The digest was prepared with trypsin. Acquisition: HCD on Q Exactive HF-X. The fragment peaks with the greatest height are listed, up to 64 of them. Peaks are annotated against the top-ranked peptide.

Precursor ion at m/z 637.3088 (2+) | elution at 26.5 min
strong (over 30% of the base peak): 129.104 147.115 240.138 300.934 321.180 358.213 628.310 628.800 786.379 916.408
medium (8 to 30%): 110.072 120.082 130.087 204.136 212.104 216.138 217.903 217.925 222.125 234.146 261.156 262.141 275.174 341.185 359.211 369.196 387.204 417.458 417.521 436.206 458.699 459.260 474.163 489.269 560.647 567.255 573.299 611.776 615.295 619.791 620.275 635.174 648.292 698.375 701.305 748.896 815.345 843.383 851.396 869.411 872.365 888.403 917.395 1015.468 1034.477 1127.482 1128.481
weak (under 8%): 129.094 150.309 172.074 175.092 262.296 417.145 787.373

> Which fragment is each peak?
{"y1 +K": 147.115, "y2 +N": 261.156, "y3 +P": 358.213, "y4 +T": 459.260, "y5 +N": 573.299, "b5": 701.305, "b6 +N": 815.345, "b7 +T": 916.408, "b7^2": 458.699, "b9 +PN": 1127.482, "y1-18": 129.104, "y1-17": 130.087, "y3-17": 341.185, "y7-17^2": 436.206, "a7": 888.403, "b9 M+1": 1128.481}

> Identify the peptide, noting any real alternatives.
NRDEWNTPNK
ID confidence: almost certain, 99%
Could also be: none

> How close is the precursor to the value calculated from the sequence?
Theoretical m/z = 637.2996, thus error = +14.4 ppm.

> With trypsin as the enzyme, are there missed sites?
Yes: after R2 (1 in all).

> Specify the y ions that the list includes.
y1, y2, y3, y4 and y5.

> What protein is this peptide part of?
D-alanyl carrier protein (dltC, A0AB35FYA6, Leuconostoc gelidum), residues 59 to 68 (other genes whose proteins hold it: 1).